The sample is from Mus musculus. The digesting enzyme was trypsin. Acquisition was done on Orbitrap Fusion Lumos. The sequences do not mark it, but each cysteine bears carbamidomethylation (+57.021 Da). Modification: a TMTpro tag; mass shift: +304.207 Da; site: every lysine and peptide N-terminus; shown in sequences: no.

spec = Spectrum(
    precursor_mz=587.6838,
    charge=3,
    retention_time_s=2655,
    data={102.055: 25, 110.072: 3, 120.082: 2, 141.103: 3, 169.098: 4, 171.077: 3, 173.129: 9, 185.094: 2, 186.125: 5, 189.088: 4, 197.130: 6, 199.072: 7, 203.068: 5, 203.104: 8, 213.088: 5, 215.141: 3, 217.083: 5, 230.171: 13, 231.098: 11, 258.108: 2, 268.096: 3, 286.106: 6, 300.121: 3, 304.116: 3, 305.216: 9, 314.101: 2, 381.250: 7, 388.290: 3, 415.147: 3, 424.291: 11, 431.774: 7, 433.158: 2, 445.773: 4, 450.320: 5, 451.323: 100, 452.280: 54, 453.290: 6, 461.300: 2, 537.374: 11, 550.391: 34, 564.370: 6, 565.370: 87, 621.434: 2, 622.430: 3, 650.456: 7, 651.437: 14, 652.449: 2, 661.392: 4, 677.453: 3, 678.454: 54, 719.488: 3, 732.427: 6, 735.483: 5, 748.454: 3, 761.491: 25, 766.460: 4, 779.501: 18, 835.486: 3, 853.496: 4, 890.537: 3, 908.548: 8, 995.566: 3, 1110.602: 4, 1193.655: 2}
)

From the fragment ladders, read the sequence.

From precursor m/z 587.6838 and charge 3+, the neutral mass comes to 1760.030 Da.

Reading from the C-terminal end, the y series starts at water plus a proton (19.018):
y1 451.323: +432.305 = K(+304.21)
y2 550.391: +99.068 = V
y3 651.437: +101.046 = T
y4 766.460: +115.023 = D
y5 853.496: +87.036 = S
Difference between MH+ and the last y ion: 907.54 = a gap of unknown composition

b ions in order from the N-terminus, measured from a proton (1.007):
b1 452.280: +451.273 = F with the terminal +304.21
b2 565.370: +113.090 = L/I
b3 678.454: +113.084 = L/I
b4 779.501: +101.047 = T
b5 908.548: +129.047 = E
b6 995.566: +87.018 = S
b7 1110.602: +115.036 = D
Whole peptide (MH+, less water) minus the last b ion: 632.42 = a gap of unknown composition

The matching sequence is FILTESDTVK, which has a calculated mass of 1760.022 Da. The ladders do not distinguish L from I.

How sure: 99%
Peak assignments: 102.055 E immonium, 120.082 F immonium, 189.088 int(ES-CO), 197.130 int(LT-H2O), 199.072 int(ES-H2O), 203.068 int(SD), 203.104 int(TE-CO), 213.088 int(TE-H2O), 215.141 int(LT), 217.083 int(ES), 231.098 int(TE), 286.106 int(SDT-H2O), 304.116 int(SDT), 305.216 tag ion, 424.291 a1, 433.158 int(TESD), 451.323 y1, 452.280 b1, 537.374 a2, 550.391 y2, 565.370 b2, 650.456 a3, 651.437 y3, 678.454 b3, 748.454 y4-H2O, 761.491 b4-H2O, 766.460 y4, 779.501 b4, 835.486 y5-H2O, 853.496 y5, 890.537 b5-H2O, 908.548 b5, 995.566 b6, 1110.602 b7, 1193.655 b8-H2O